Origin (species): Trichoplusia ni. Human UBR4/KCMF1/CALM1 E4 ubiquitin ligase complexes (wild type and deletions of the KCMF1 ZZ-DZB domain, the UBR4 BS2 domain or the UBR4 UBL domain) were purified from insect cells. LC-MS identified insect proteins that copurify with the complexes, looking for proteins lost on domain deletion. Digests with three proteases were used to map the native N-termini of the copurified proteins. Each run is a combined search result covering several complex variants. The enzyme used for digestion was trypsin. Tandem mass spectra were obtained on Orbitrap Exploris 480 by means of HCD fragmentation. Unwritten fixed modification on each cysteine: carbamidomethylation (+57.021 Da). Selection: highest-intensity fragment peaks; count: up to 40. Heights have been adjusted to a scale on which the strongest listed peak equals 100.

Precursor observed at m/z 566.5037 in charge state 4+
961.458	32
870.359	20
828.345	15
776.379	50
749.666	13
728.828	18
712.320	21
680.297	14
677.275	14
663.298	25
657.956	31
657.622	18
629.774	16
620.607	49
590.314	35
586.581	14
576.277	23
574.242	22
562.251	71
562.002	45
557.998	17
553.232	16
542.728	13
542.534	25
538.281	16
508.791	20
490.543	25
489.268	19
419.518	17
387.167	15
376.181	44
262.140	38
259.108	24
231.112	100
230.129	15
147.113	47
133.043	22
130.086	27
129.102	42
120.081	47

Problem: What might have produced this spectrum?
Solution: QFQSRCPTCHGQGETINDK
Assignment confidence: confident, 99%

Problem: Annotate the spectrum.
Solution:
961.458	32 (y9)
870.359	20 (none)
828.345	15 (b14-H2O²⁺)
776.379	50 (y7)
749.666	13 (none)
728.828	18 (y13²⁺)
712.320	21 (y18³⁺)
680.297	14 (b11²⁺)
677.275	14 (none)
663.298	25 (y17³⁺)
657.956	31 (none)
657.622	18 (none)
629.774	16 (y11²⁺)
620.607	49 (y16³⁺)
590.314	35 (y5)
586.581	14 (none)
576.277	23 (none)
574.242	22 (b9-H2O²⁺)
562.251	71 (p-NH3⁴⁺)
562.002	45 (p-H2O⁴⁺)
557.998	17 (none)
553.232	16 (none)
542.728	13 (none)
542.534	25 (none)
538.281	16 (none)
508.791	20 (none)
490.543	25 (none)
489.268	19 (y4)
419.518	17 (none)
387.167	15 (b3-NH3)
376.181	44 (y3)
262.140	38 (y2)
259.108	24 (b2-NH3)
231.112	100 (none)
230.129	15 (none)
147.113	47 (y1)
133.043	22 (Imm-C(cam))
130.086	27 (y1-NH3)
129.102	42 (y1-H2O)
120.081	47 (Imm-F)

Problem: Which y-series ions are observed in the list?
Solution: y1, y2, y3, y4, y5, y7, y9, y11, y13, y16, y17 and y18.

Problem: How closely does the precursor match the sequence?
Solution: Using the theoretical m/z of 566.5049, one obtains an error of -2.2 ppm.